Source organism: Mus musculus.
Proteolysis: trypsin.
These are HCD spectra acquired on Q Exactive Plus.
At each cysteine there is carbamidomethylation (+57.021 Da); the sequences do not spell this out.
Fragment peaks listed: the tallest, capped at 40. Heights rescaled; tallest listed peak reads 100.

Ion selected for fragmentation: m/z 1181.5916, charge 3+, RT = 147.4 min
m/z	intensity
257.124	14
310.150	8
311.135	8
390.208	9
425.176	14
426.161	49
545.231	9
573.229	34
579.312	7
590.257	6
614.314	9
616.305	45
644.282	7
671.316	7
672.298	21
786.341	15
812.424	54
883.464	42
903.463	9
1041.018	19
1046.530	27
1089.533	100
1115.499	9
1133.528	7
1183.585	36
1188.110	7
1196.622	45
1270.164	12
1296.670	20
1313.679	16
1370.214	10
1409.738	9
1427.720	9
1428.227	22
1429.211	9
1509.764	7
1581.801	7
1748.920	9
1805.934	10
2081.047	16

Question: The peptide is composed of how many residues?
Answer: 33 amino acid residues.

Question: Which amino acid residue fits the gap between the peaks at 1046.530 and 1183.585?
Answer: A difference of 137.055 is observed; it matches histidine (H), residue mass 137.059.

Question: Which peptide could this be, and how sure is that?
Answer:
#1 QQADFVDLSFPTISSTGPNGAIIHYAPVPETNR (firm, 99%)

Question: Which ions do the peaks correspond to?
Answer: 257.124: b2, 310.150: b3-18, 311.135: b3-17, 390.208: y3, 425.176: b4-18, 426.161: b4-17, 573.229: b5-17, 590.257: b5, 616.305: y5, 671.316: b6-18, 672.298: b6-17, 786.341: b7-18, 812.424: y7, 883.464: y8, 903.463: y17^2+, 1041.018: y20^2+, 1046.530: y9, 1133.528: b10-18, 1183.585: y10, 1188.110: y23-17^2+, 1196.622: y23^2+, 1270.164: y24^2+, 1296.670: y11, 1313.679: y25^2+, 1370.214: y26^2+, 1409.738: y12, 1427.720: y27^2+, 1428.227: y27^2+ iso1, 1748.920: y16, 1805.934: y17, 2081.047: y20

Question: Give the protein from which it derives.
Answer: Xaa-Pro aminopeptidase 1 (Xpnpep1, Q6P1B1), residues 372 to 404.

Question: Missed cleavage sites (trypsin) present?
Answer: The peptide contains none.